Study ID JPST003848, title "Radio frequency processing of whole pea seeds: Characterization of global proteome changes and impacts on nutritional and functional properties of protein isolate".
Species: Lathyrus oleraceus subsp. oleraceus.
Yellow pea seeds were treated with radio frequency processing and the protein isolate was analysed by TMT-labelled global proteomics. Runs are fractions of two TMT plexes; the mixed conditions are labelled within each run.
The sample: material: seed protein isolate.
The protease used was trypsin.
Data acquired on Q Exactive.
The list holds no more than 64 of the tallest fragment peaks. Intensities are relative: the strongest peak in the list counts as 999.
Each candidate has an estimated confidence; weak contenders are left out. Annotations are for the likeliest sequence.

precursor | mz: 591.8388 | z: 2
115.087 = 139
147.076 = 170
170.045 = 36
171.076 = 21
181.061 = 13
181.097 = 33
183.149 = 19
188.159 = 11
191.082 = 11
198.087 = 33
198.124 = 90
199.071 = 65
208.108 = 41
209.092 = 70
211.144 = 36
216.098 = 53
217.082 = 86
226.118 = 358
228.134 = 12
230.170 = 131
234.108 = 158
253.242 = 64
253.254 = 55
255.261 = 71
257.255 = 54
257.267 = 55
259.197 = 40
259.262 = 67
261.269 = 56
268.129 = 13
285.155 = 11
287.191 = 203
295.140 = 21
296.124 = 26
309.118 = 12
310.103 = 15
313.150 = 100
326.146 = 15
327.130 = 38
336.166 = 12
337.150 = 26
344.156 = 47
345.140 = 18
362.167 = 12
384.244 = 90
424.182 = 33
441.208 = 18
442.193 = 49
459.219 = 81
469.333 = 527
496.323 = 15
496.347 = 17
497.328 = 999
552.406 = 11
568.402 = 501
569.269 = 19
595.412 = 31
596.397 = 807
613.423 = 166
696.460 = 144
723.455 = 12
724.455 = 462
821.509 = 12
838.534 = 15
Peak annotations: 147.076 = y1, 183.149 = internal PL-CO, 198.124 = internal QP-CO, 211.144 = internal PL, 216.098 = y2-H2O, 217.082 = y2-NH3, 226.118 = internal QP, 228.134 = internal VQ, 230.170 = whole tag, 234.108 = y2, 259.197 = a1, 287.191 = b1, 295.140 = internal PQS-H2O, 313.150 = internal PQS, 344.156 = y3-H2O, 345.140 = y3-NH3, 362.167 = y3, 384.244 = b2, 441.208 = y4-H2O, 442.193 = y4-NH3, 459.219 = y4, 469.333 = a3, 497.328 = b3, 568.402 = a4, 569.269 = y5-H2O, 596.397 = b4, 696.460 = a5, 724.455 = b5, 821.509 = b6
Match: (+229.16)-GPLVQPQSQ 0.99
Mods: a TMT 6/10/11-plex tag on the N-terminus | Elemental formula: C49[13C]4H88N13[15N]O16 | Calculated mass: 1181.6607 Da | Precursor mass error: +2.0 ppm | Explained intensity: 79% | Cleavages seen: 8 of 8 | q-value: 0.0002 | Stretches of unproven order: none